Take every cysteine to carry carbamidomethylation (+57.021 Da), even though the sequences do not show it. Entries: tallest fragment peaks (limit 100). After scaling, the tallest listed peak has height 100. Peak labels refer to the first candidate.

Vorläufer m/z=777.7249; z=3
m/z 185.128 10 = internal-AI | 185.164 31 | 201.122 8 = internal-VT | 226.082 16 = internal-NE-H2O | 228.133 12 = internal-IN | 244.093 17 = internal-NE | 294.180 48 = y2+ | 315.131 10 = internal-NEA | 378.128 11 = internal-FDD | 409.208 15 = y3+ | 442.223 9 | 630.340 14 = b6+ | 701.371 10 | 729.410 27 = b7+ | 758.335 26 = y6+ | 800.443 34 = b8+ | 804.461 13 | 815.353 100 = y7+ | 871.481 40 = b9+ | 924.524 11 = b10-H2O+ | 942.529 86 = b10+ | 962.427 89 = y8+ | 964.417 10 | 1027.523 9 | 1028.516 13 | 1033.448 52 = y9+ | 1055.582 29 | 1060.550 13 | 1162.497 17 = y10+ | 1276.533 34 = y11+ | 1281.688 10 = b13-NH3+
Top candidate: TKVTAEVAAAINEAFGSFDDFK (99%)
Modified residues: none
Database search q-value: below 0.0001
Source protein: Superoxide dismutase [Mn/Fe] (sodA, P09738)
Protein's organism: Streptococcus mutans
Neutral mass: 2330.153 Da
Residues whose order the peaks leave open: T1-E6, S17-D19, F21-K22

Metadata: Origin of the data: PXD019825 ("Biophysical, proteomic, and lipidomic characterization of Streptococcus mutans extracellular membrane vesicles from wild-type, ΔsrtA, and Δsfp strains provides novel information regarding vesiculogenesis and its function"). Biological source: Streptococcus mutans serotype C. Conditions of this sample: material: cytoplasmic membrane; medium: Terleckyj defined medium; genotype: sfp deletion. Proteins were cut into peptides with trypsin. Spectra from Q Exactive HF.